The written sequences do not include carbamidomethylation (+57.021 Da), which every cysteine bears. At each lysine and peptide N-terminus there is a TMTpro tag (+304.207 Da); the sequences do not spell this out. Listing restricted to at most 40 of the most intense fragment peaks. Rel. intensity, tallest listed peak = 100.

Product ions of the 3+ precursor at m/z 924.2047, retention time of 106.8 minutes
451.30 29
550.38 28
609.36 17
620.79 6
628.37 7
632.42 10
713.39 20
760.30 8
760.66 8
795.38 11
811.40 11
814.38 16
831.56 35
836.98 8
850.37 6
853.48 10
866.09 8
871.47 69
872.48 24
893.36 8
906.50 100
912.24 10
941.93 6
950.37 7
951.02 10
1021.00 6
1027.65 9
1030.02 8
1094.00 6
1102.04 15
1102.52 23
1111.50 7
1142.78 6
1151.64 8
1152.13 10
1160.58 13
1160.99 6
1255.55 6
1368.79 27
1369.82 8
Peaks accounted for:
451.30 → y1+
550.38 → y2+
628.37 → b9++
632.42 → b3+
713.39 → y3+
814.38 → y4+
831.56 → b5+
836.98 → b12++
853.48 → y5-H2O+
871.47 → y5+
951.02 → b15++
1027.65 → b7+
1030.02 → b17++
1102.04 → b18-H2O++
1142.78 → b8+
1151.64 → b19-H2O++
1160.58 → b19++
1368.79 → b10+
1369.82 → b10+ isotope
Interpretation: TILQAPVDLLW(kyn)NGGIGTYVK - medium, 80%
Observed mass: 2769.592 Da

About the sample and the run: Sample source (organism): Streptomyces formicae. Recorded for this sample: material: whole-cell biomass; medium: SFM agar; time: 5 days growth. Digestion enzyme: trypsin. Which instrument and fragmentation? Orbitrap Eclipse and CID. Fragment m/z values are accurate only to about 0.5.